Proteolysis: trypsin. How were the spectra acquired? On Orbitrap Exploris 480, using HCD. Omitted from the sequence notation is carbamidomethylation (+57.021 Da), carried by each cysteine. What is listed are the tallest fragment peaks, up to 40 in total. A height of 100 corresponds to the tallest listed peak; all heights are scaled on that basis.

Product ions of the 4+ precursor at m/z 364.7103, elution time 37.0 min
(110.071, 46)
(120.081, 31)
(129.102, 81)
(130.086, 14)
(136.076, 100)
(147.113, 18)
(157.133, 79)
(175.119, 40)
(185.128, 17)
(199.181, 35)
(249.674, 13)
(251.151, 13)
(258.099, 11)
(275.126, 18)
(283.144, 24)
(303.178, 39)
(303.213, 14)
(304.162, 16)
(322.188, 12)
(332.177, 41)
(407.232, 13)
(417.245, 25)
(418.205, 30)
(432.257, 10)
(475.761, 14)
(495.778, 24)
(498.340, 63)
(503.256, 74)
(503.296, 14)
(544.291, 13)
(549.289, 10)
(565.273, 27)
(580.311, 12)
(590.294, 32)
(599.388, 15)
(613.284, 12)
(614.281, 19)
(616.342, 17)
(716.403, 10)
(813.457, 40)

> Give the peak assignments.
a2 = 157.133, imm(H) = 110.071, y7 = 813.457, y1 = 175.119, b2 = 185.128, y8++ = 475.761, y4 = 503.296, y2 = 303.213, y7++ = 407.232, y9++ = 544.291, b6++ = 322.188, y6 = 716.403, y3 = 432.257

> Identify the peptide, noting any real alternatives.
AIAIHHPNVAEKR
Certainty: firm, 99%

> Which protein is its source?
Protease 1 (P15636, Achromobacter lyticus), residues 349 to 361.

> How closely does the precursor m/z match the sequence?
Error +1.0 ppm vs. calculated m/z 364.7099.

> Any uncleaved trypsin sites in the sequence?
Yes, 1: after K12.